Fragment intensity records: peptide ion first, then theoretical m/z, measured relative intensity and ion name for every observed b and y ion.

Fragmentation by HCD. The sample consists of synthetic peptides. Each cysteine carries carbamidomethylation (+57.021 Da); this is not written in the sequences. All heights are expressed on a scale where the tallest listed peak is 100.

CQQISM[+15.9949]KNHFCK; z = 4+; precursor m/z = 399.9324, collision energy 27
147.113 | 28 y1,
227.610 | 4 y3++,
289.096 | 48 b2,
296.139 | 8 y4++,
307.143 | 32 y2,
356.497 | 26 y8+++,
394.192 | 4 y9+++,
417.155 | 86 b3,
417.208 | 16 y6++,
454.212 | 38 y3,
484.206 | 18 b11+++,
490.726 | 41 y7++,
530.239 | 23 b4,
534.242 | 100 y8++,
590.784 | 21 y9++,
591.271 | 23 y4,
705.314 | 17 y5,
833.409 | 7 y6

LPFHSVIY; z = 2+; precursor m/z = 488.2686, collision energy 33
182.081 | 100 y1,
295.165 | 16 y2,
341.190 | 15 b6++,
495.271 | 16 b4,
582.303 | 18 b5,
681.372 | 96 b6,
794.456 | 15 b7,
862.446 | 8 y7

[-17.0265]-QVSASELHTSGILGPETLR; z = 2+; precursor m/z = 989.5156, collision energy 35
175.119 | 26 y1,
211.108 | 1 b2,
288.203 | 6 y2,
298.140 | 30 b3,
369.177 | 56 b4,
389.251 | 19 y3,
456.209 | 25 b5,
585.251 | 18 b6,
597.293 | 1 b12++,
615.346 | 18 y5,
640.852 | 22 y12++,
672.367 | 58 y6,
697.394 | 5 y13++,
698.336 | 6 b7,
761.915 | 3 y14++,
785.452 | 37 y7,
805.431 | 4 y15++,
835.394 | 24 b8,
884.465 | 3 y17++,
898.536 | 9 y8,
936.442 | 13 b9,
955.557 | 37 y9,
1023.474 | 4 b10,
1042.589 | 74 y10,
1080.496 | 10 b11,
1143.637 | 100 y11,
1193.580 | 9 b12,
1280.696 | 58 y12,
1306.664 | 8 b13,
1363.685 | 3 b14,
1393.780 | 13 y13,
1522.822 | 5 y14,
1609.854 | 3 y15

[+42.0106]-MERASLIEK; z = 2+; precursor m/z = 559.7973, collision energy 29
147.113 | 46 y1,
276.155 | 41 y2,
389.239 | 10 y3,
408.751 | 7 y7++,
422.223 | 1 b7++,
459.202 | 4 b3,
473.272 | 2 y8++,
502.324 | 2 y4,
530.239 | 2 b4,
589.356 | 2 y5,
617.271 | 11 b5,
660.393 | 3 y6,
730.355 | 74 b6,
843.439 | 100 b7,
972.482 | 84 b8

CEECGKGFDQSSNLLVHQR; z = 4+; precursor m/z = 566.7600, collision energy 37
175.119 | 41 y1,
220.622 | 30 y3++,
270.156 | 8 y4++,
290.081 | 33 b2,
303.178 | 30 y2,
326.698 | 8 y5++,
383.240 | 6 y6++,
419.123 | 15 b3,
440.236 | 100 y3,
539.305 | 99 y4,
542.197 | 7 b9++,
579.154 | 5 b4,
652.389 | 79 y5,
750.881 | 6 y13++,
765.473 | 20 y6,
879.516 | 21 y7,
966.548 | 15 y8,
1053.580 | 11 y9